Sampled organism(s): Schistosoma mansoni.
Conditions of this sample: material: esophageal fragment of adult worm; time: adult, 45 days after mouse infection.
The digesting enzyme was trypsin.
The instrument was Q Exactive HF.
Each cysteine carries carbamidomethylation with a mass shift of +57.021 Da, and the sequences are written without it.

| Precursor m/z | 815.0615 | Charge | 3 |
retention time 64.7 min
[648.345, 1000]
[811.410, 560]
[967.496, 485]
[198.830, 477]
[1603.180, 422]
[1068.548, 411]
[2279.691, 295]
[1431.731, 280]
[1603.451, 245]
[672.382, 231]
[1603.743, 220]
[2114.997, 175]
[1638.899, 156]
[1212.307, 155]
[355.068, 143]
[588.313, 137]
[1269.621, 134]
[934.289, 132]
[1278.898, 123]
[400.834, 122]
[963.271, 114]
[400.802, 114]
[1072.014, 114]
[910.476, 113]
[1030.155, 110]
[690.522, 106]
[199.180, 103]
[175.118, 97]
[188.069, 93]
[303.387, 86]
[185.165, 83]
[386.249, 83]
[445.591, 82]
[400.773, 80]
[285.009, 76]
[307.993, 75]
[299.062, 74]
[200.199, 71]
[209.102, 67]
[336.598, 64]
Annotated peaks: 175.12: y1, 648.35: y5, 811.41: y6, 910.48: y7, 967.50: y8, 1068.55: y9, 1431.73: y12
Proposed peptide: M(ox)DNGLIGSHAYSLTGVYPVNYR
P(correct): 90%
Alternative assignments: n/a
Formula: C108H163N29O34S | Calculated mass: 2442.1638 Da | Intensity explained: 38% | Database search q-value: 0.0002 | Observed mass: 2442.163 Da | Order taken from the database: M1-A10, Y11-L13, P18-Y21